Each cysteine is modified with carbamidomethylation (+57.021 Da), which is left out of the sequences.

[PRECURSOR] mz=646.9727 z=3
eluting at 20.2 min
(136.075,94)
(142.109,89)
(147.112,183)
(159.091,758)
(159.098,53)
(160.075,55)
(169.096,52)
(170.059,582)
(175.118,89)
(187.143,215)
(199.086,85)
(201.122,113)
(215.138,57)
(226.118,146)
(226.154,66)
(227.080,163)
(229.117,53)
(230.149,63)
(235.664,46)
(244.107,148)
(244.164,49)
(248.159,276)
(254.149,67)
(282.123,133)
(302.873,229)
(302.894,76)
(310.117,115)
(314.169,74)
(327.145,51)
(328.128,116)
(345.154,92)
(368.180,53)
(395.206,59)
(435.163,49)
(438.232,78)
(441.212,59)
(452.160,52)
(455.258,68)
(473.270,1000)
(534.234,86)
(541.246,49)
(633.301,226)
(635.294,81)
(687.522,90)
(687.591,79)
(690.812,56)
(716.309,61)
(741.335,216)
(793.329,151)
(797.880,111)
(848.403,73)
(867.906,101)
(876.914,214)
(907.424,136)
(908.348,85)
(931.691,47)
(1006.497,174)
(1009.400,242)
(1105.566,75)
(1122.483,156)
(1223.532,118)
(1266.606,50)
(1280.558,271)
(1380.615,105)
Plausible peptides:
* WGTLTDCVVM[Dioxidation]RDPQTK - probable, 85%
Molecular formula: C81H131N23O28S2; Calculated monoisotopic mass: 1937.8975 Da; Precursor mass error: -0.7 ppm; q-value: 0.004; Observed mass: 1937.896 Da; Residues whose order the peaks leave open: M10-D12, P13-Q14
Assignments:
y1: 147.112
immonium W: 159.091
int(TL-CO): 187.143
int(TL): 215.138
int(PQ): 226.118
y2-H2O: 230.149
b2: 244.107
y2: 248.159
b3-H2O: 327.145
b3: 345.154
int(M[Dioxidation]RD): 435.163
y4-H2O: 455.258
y4: 473.270
int(VM[Dioxidation]RD): 534.234
y10^2: 633.301
y11^2: 690.812
y12^2: 741.335
y13^2: 797.880
y14^2: 848.403
y15-H2O^2: 867.906
y15^2: 876.914
y7: 907.424
y8: 1006.497
y9: 1105.566
y11: 1380.615

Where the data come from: Sample: Mus musculus. Sample details: genotype: wild type; treatment: anti-DBT antibody pull-down. The peptides come from proteins digested with trypsin. The instrument was Q Exactive, and the fragmentation method was HCD.